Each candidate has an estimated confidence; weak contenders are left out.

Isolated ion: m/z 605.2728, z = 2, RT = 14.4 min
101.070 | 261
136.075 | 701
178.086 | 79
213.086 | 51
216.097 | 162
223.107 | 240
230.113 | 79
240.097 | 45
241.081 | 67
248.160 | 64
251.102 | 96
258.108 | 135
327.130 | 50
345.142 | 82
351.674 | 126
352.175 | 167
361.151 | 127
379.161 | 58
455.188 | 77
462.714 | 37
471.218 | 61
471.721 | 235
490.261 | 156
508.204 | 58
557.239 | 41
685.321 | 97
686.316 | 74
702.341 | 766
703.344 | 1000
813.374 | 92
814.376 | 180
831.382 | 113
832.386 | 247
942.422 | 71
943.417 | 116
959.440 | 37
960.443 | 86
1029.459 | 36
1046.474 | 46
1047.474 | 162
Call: YSQEPDNQTK, probability 99%
Chemical formula: C50H76N14O21; Calculated monoisotopic mass: 1208.5309 Da; Mass error: +0.1 ppm
Peak identities:
| m/z | ion |
|---|---|
| 101.070 | immonium Q |
| 136.075 | immonium Y |
| 213.086 | int PD |
| 216.097 | int SQ |
| 223.107 | a2 |
| 230.113 | int QT |
| 240.097 | int QE-H2O |
| 248.160 | y2 |
| 251.102 | b2 |
| 258.108 | int QE |
| 327.130 | int PDN |
| 345.142 | int SQE |
| 351.674 | y6^2 |
| 361.151 | b3-H2O |
| 379.161 | b3 |
| 455.188 | int PDNQ |
| 471.218 | y8-H2O^2 |
| 490.261 | y4 |
| 508.204 | b4 |
| 702.341 | y6 |
| 813.374 | y7-H2O |
| 831.382 | y7 |
| 942.422 | y8-NH3 |
| 959.440 | y8 |
| 1046.474 | y9 |

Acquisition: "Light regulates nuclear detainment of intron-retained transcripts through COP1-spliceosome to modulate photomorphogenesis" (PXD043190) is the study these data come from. The sample was sourced from Arabidopsis thaliana. Conditions of this sample: genotype: DCS1 overexpression (YFP tag); treatment: immunoprecipitation bait DCS1 (YFP tag). Digestion of the proteins employed trypsin. Which instrument and fragmentation? Orbitrap Fusion and HCD.